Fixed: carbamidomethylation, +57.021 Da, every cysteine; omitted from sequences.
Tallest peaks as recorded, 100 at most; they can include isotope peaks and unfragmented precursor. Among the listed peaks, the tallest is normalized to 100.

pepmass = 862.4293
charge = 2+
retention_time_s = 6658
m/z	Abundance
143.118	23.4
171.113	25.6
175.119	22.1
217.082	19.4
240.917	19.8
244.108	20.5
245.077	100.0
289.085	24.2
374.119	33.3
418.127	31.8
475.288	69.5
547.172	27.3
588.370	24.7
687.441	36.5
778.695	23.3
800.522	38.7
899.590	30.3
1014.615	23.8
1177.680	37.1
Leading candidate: (+42.01)-MDEEYDVIVLGTGLK
Chance of being right: 0.99
Other contenders: nothing close
PTMs: acetylation on the N-terminus; Precursor error: +3.2 ppm; Bond coverage: 9 of 14; Neutral mass: 1722.844 Da; Order not shown by the fragments: M1-D2, G11-K15
Peaks accounted for: 245.08 is internal-DE; 475.29 is y5; 800.52 is y8; 1177.68 is y11; 687.44 is y7; 374.12 is internal-DEE; 418.13 is b3; 899.59 is y9; 547.17 is b4; 171.11 is internal-LG; 588.37 is y6; 289.09 is b2; 1014.62 is y10; 143.12 is internal-LG-CO; 217.08 is internal-DE-CO

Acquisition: organism=Cajanus cajan. The sample was digested using trypsin. These spectra were measured on Q Exactive HF.